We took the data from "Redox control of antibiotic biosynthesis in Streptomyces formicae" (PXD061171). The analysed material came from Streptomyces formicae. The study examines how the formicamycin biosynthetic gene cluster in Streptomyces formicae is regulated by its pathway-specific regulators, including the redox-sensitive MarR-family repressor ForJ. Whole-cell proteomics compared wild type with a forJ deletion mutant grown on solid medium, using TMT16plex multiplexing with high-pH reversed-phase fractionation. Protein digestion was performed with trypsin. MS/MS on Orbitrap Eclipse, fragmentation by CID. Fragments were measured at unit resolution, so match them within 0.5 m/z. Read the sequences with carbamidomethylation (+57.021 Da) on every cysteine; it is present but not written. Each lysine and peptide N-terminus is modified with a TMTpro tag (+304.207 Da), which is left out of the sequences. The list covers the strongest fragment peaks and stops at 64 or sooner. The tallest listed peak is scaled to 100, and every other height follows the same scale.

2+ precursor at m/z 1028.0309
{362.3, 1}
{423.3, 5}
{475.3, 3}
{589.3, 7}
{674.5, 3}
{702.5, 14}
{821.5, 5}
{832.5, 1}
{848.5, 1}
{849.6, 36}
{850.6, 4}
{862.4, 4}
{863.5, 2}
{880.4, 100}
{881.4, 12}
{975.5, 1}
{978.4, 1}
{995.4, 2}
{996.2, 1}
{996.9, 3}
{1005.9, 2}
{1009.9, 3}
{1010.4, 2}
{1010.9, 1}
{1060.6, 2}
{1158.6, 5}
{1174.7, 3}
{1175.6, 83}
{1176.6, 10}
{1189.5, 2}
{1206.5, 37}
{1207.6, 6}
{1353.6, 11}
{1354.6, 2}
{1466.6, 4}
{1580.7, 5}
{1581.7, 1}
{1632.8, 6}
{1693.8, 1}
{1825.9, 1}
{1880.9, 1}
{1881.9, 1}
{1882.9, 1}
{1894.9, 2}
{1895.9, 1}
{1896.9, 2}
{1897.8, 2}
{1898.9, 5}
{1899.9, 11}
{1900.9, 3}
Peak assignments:
b_1: 362.3
y_3: 423.3
b_2: 475.3
b_3: 589.3
a_4: 674.5
b_4: 702.5
a_5: 821.5
b_5-NH3: 832.5
b_5: 849.6
b_5 iso1: 850.6
y_8-H2O: 862.4
y_8-H2O iso1: 863.5
y_8: 880.4
y_8 iso1: 881.4
y_9: 995.4
b_7: 1060.6
b_8-NH3: 1158.6
b_8: 1175.6
b_8 iso1: 1176.6
y_11: 1206.5
y_11 iso1: 1207.6
y_12: 1353.6
y_12 iso1: 1354.6
y_13: 1466.6
y_14: 1580.7
y_14 iso1: 1581.7
b_13: 1632.8
Likeliest peptide: GLNLFPNDPSGTDTFR
Conf.: firm, 99%
Alternative assignments: none
PTMs: only the fixed ones; Monoisotopic mass: 2054.0394 Da; Bond coverage: 8 of 15; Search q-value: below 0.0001; Protein match: Peptidase S8/S53 domain-containing protein (KY5_3092, A0A291Q8I4); Protein's organism: Streptomyces formicae; Neutral mass: 2054.047 Da